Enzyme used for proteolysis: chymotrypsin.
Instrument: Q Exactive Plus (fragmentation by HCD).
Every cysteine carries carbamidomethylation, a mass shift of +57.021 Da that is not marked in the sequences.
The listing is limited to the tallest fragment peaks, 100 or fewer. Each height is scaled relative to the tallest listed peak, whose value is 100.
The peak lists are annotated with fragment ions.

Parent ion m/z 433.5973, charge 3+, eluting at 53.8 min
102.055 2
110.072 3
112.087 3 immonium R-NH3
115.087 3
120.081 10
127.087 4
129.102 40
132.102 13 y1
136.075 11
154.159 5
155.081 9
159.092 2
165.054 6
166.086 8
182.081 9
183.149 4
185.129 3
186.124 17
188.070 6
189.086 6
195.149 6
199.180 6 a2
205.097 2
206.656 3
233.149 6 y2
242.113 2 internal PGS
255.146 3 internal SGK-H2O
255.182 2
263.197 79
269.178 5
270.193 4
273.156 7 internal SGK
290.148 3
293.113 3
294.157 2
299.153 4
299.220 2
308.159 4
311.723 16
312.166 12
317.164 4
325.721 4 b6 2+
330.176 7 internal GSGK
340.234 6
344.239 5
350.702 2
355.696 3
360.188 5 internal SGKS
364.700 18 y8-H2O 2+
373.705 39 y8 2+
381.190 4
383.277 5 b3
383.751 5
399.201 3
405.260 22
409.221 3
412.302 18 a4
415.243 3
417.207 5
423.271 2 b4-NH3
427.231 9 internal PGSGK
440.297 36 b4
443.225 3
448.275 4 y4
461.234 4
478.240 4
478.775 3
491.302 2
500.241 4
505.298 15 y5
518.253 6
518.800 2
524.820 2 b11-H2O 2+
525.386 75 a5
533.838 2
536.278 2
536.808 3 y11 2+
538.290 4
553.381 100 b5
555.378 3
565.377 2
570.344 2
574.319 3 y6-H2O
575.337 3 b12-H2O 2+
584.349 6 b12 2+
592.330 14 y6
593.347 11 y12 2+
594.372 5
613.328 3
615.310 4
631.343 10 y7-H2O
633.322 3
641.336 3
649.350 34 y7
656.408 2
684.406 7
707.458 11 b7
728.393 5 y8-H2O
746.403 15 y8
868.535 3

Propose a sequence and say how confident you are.
ILRGLPGSGKSTL
How sure: high, 99%
Not ruled out: -

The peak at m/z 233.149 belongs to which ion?
m/z 233.149: y2, the last 2 residues (TL), charge 1+.

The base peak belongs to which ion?
The peak at m/z 553.381 belongs to b5, i.e. the first 5 residues (ILRGL), charge 1+.

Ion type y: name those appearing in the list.
y1, y2, y4, y5, y6, y7, y8, y11 and y12.

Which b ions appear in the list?
b3, b4, b5, b6, b7 and b12.